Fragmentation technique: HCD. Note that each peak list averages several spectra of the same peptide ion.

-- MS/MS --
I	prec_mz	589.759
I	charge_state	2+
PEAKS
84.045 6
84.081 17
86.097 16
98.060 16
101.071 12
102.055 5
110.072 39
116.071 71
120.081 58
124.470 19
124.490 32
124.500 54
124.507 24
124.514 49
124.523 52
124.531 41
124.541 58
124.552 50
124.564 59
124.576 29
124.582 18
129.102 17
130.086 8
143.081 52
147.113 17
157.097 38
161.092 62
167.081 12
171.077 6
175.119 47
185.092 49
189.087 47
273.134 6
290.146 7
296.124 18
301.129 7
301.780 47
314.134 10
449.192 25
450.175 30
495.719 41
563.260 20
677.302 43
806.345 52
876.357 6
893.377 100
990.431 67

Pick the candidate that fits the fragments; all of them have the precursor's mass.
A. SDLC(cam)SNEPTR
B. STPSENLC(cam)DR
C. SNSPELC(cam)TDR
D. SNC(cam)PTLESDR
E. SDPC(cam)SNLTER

B, that is, STPSENLC(cam)DR. For the b and y ions, the match counts are 1 for A, 10 for B, 2 for C, 2 for D and 1 for E.

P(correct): 99%
Marked peaks:
84.05: imm. E-H2O
86.10: imm. L/I
102.06: imm. E
161.09: a(2)
171.08: b(2)-H2O
175.12: y(1)
189.09: b(2)
290.15: y(2)
296.12: internal PSE-H2O
314.13: internal PSE
450.18: y(3)
495.72: y(8) 2+
563.26: y(4)
677.30: y(5)
806.35: y(6)
876.36: y(7)-NH3
893.38: y(7)
990.43: y(8)